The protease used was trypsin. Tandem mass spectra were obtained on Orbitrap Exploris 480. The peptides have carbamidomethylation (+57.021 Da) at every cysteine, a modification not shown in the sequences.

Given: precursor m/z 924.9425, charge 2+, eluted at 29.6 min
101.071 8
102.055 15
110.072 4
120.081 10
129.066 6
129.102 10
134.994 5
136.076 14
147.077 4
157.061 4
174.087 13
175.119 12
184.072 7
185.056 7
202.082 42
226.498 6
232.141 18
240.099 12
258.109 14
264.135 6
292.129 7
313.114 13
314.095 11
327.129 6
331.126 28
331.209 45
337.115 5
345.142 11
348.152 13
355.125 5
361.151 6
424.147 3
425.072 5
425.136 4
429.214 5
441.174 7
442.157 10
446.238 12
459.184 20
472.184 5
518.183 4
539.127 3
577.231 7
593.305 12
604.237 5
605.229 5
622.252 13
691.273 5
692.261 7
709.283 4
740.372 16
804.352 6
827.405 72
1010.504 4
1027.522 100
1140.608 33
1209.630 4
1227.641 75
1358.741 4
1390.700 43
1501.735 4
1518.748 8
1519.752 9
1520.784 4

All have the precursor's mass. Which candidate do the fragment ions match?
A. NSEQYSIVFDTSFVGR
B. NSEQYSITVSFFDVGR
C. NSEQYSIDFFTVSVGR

The answer is B.

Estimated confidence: 99%
Peak annotations:
  175.119 y1
  232.141 y2
  331.209 y3
  446.238 y4
  593.305 y5
  740.372 y6
  827.405 y7
  1027.522 y9
  1140.608 y10
  1227.641 y11
  1390.700 y12
  1518.748 y13
  202.082 b2
  331.126 b3
  459.184 b4
  622.252 b5
  709.283 b6
  429.214 y4-NH3
  1010.504 y9-NH3
  1209.630 y11-H2O
  1501.735 y13-NH3
  184.072 b2-H2O
  185.056 b2-NH3
  313.114 b3-H2O
  314.095 b3-NH3
  441.174 b4-H2O
  442.157 b4-NH3
  604.237 b5-H2O
  691.273 b6-H2O
  804.352 b7-H2O
  174.087 a2
  240.099 internal EQ-H2O
  258.109 internal EQ
  264.135 internal QY-CO
  292.129 internal QY
  327.129 internal SEQ-H2O
  345.142 internal SEQ
  101.071 immonium Q
  102.055 immonium E
  120.081 immonium F
  136.076 immonium Y
  1519.752 y13 M+1